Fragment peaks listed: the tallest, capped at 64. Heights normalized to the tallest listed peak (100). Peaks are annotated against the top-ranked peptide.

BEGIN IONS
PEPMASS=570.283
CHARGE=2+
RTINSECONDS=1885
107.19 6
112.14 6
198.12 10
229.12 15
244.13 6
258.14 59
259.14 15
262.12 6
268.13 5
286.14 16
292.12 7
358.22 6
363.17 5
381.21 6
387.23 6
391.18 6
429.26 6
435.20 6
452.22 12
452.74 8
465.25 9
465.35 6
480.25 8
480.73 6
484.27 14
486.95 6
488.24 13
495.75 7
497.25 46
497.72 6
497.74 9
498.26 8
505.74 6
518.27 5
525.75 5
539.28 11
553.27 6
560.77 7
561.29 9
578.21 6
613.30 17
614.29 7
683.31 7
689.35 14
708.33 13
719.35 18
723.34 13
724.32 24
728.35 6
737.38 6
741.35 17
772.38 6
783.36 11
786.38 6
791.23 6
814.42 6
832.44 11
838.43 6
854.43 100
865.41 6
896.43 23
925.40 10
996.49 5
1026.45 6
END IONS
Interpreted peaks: y_2-H2O (244.13), a_2 (258.14), b_2-H2O (268.13), b_2 (286.14), b_3-H2O (381.21), y_4-H2O (480.25), y_8²⁺ (484.27), y_4 (498.26), y_5 (613.30), y_6-H2O (723.34), y_6-NH3 (724.32), y_6 (741.35), y_7 (854.43)
Peptide: [Carbamidomethyl]-DILQDVHDK
Assignment confidence: 0.80
Also possible: D[Carbamidomethyl]ILQDVHDK 0.05
These differ only in where the modification sits.
Organism: Homo sapiens; Neutral mass: 1138.551 Da

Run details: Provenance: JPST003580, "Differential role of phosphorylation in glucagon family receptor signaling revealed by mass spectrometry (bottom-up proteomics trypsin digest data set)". The sample comes from Homo sapiens. The sample: strain: FreeStyle 293-F; material: cells; treatment: glucagon (1-29); dose: 1 µM; time: 10 min. enzyme=trypsin.